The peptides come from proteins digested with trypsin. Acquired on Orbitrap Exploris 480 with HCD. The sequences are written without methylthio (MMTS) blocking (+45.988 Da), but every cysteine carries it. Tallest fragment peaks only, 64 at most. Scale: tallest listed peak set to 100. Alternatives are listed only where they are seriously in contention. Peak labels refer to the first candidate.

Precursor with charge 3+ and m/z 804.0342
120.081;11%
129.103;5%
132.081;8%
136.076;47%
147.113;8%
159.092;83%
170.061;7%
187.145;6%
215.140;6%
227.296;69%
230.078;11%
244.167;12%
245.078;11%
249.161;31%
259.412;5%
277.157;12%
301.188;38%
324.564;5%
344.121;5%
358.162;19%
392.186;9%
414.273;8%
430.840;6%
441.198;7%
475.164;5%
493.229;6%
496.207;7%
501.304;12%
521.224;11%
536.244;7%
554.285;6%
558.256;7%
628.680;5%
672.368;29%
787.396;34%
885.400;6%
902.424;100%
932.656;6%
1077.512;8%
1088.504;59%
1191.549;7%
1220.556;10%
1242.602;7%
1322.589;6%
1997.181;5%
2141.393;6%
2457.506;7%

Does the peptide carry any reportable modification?
No, there is none to report.

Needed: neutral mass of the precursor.
2409.081 Da, where the mass equals 3 times (m/z − 1.00728).

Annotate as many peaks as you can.
147.113 -> y1 +K, 244.167 -> y2 +P, 301.188 -> y3 +G, 414.273 -> y4 +L, 501.304 -> y5 +S, 672.368 -> y7 +GN, 787.396 -> y8 +D, 902.424 -> y9 +D, 1088.504 -> y10 +W, 277.157 -> b2 +YL, 392.186 -> b3 +D, 521.224 -> b4 +E, 1077.512 -> b9, 1191.549 -> b10 +N, 1322.589 -> b11 +M, 129.103 -> y1-H2O, 885.400 -> y9-NH3, 536.244 -> y10-NH3^2, 249.161 -> a2, 493.229 -> a4, 187.145 -> int. LT-CO, 215.140 -> int. LT, 230.078 -> int. ND, 245.078 -> int. DE, 344.121 -> int. NDN, 358.162 -> int. LDE, 475.164 -> int. NDNM, 136.076 -> immonium Y, 159.092 -> immonium W

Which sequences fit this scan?
YLDELTLNDNMWDDGNSLGPK
Confidence: very high

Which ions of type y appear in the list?
y1, y2, y3, y4, y5, y7, y8, y9 and y10.